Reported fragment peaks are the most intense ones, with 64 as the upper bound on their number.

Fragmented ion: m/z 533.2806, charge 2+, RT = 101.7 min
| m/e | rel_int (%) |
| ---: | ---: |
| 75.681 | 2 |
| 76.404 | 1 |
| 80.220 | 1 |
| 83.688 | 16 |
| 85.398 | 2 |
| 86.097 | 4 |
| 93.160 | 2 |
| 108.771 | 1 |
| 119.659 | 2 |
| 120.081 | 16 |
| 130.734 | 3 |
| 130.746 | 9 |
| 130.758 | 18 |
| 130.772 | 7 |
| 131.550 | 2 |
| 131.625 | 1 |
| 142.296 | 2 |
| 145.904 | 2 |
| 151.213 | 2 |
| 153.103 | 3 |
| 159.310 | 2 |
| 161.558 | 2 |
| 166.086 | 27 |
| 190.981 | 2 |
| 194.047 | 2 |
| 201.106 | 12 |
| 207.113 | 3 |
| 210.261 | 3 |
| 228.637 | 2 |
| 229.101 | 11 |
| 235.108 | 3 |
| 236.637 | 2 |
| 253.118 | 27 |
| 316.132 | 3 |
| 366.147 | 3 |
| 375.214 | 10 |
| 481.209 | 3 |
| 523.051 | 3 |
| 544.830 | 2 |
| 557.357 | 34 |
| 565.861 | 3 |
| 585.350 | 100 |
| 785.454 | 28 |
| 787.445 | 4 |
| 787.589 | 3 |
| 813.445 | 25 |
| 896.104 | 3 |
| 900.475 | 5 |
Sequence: RAFPLPMSF
Chance of being right: 99%
Calculated mass: 1064.5477 Da
Mass error: -1.0 ppm
Intensity explained: 74%
From protein: Sedoheptulokinase (SHPK, Q9UHJ6)
Residues: 446-454
Organism: Homo sapiens
Residues the ladder does not order: R1-F3, P6-M7
Explained peaks:
585.350,b5
557.357,a5
785.454,a7
253.118,y2
166.086,y1
813.445,b7
120.081,immonium F
201.106,internal PM-CO
229.101,internal PM
375.214,b3
900.475,b8
86.097,immonium L/I
481.209,y4
316.132,internal PMS
235.108,y2-H2O
366.147,y3-H2O
236.637,b4²⁺

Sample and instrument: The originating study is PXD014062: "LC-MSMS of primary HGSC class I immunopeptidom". Taxonomy: Homo sapiens. Data were acquired on peptides that had not been treated with a protease. The instrument was Q Exactive HF.